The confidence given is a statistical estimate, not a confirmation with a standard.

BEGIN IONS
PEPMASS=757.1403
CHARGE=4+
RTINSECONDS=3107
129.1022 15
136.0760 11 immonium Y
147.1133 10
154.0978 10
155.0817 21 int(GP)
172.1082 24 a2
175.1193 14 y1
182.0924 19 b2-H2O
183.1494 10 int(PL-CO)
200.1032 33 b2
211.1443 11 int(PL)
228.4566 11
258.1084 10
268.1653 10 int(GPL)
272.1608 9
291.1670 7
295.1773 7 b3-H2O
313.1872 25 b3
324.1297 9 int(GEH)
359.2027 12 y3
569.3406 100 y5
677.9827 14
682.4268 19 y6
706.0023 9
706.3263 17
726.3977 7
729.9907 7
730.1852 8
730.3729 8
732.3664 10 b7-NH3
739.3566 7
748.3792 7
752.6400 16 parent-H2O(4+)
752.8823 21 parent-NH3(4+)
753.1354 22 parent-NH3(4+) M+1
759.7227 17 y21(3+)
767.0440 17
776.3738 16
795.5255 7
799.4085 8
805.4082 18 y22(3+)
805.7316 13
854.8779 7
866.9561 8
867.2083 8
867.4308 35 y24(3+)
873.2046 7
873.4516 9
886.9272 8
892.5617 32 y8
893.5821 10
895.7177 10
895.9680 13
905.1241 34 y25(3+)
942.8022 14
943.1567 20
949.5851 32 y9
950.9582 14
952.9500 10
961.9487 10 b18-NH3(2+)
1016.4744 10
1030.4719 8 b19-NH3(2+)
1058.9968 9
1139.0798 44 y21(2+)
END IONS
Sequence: QAILGEHPSSFRHDGYGSHGPLLPLPSR
Confidence in the match: 0.90
Not ruled out: n/a
Calculated mass: 3024.5318 Da
Mass error: +0.1 ppm
Share of listed intensity explained: 63%
Bond coverage: 11 of 27
From protein: Heterogeneous nuclear ribonucleoprotein L-like (HNRNPLL, Q8WVV9)

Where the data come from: Sample organism: Homo sapiens. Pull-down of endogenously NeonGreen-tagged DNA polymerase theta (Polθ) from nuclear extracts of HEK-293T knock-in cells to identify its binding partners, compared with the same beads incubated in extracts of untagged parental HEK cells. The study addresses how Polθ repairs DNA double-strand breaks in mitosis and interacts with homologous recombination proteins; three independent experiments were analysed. Recorded for this sample: strain: HEK-293T; material: nuclear extract; extract: mNeonGreen-Trap immunoprecipitation. The enzyme used for digestion was trypsin. Instrument = Orbitrap Exploris 480; fragmentation = HCD.